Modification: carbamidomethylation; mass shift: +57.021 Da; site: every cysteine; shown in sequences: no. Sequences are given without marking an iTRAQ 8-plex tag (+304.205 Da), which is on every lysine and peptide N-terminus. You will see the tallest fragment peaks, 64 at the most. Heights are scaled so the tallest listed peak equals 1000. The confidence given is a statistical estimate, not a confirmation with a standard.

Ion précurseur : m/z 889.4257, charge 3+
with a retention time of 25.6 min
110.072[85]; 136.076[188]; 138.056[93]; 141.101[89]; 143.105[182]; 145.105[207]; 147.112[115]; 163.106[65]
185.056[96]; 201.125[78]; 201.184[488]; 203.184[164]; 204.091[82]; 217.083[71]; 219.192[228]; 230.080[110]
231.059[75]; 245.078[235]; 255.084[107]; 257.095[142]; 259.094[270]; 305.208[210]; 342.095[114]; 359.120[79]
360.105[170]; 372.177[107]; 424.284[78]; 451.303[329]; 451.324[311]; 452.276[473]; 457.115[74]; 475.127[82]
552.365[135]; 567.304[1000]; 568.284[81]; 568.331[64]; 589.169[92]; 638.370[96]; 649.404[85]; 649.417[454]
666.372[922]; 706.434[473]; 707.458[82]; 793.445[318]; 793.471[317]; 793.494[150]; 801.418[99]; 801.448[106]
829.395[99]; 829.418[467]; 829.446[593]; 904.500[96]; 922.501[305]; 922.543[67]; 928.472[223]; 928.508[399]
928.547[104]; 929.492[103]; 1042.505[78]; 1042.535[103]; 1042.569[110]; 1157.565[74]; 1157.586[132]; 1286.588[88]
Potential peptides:
1. FDVYVNDEDDEVESGPTK - very high, 99%
Mods: only the fixed ones
Monoisotopic mass: 2665.2856 Da
Share of listed intensity explained: 55%
Backbone bonds with an ion: 13 of 17
From protein: Tyrosinase copper-binding domain-containing protein (Ahy_B10g101017, A0A444WYG1)
Protein positions: 412-429
Neutral mass: 2665.255 Da
Order not fixed by the main ion series: E8-V12
Matched peaks:
imm Y 136.076
internal ES 217.083
internal DD 231.059
internal DE 245.078
internal DED-H2O 342.095
internal NDE 359.120
internal DED 360.105
a1 424.284
y1 451.324
b1 452.276
internal DEDD 475.127
y2 552.365
b2 567.304
a3 638.370
y3 649.417
b3 666.372
y4 706.434
y5 793.471
a4 801.448
b4 829.446
y6-H2O 904.500
y6 922.501
b5 928.508
b6 1042.535
b7 1157.586

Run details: Sampled organism(s): Arachis hypogaea. The sample: run type: fraction series; material: shell; extract: high-pH reversed-phase peptide fraction; itraq channels: mixed treatment conditions. Enzyme used for proteolysis: trypsin. Acquisition was done on TripleTOF 5600.